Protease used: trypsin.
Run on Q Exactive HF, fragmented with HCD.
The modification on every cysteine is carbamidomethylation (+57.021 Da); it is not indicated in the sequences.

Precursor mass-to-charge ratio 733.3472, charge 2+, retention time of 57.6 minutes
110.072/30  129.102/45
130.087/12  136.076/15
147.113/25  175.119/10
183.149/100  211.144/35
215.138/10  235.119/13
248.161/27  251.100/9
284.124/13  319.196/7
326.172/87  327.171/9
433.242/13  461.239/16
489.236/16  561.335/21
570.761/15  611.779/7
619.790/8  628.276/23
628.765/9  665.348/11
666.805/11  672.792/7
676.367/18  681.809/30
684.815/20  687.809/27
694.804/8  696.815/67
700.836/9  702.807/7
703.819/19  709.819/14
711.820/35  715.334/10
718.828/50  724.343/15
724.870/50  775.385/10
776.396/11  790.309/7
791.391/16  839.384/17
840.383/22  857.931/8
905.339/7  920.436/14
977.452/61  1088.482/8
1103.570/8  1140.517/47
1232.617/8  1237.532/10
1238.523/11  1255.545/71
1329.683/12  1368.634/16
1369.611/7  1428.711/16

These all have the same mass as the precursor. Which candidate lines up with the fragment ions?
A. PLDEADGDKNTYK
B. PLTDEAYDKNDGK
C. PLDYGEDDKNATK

Selected: C, PLDYGEDDKNATK. Matched b and y fragment ions: 9 for A, 7 for B and 19 for C.

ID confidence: high
Peaks accounted for: 147.113 y1 | 248.161 y2 | 319.196 y3 | 433.242 y4 | 561.335 y5 | 676.367 y6 | 791.391 y7 | 920.436 y8 | 977.452 y9 | 1140.517 y10 | 570.761 y10^2 | 1255.545 y11 | 628.276 y11^2 | 1368.634 y12 | 684.815 y12^2 | 211.144 b2 | 326.172 b3 | 489.236 b4 | 905.339 b8 | 129.102 y1-H2O | 130.087 y1-NH3 | 1237.532 y11-H2O | 1238.523 y11-NH3 | 183.149 a2 | 461.239 a4 | 724.343 parent-H2O^2 | 136.076 imm. Y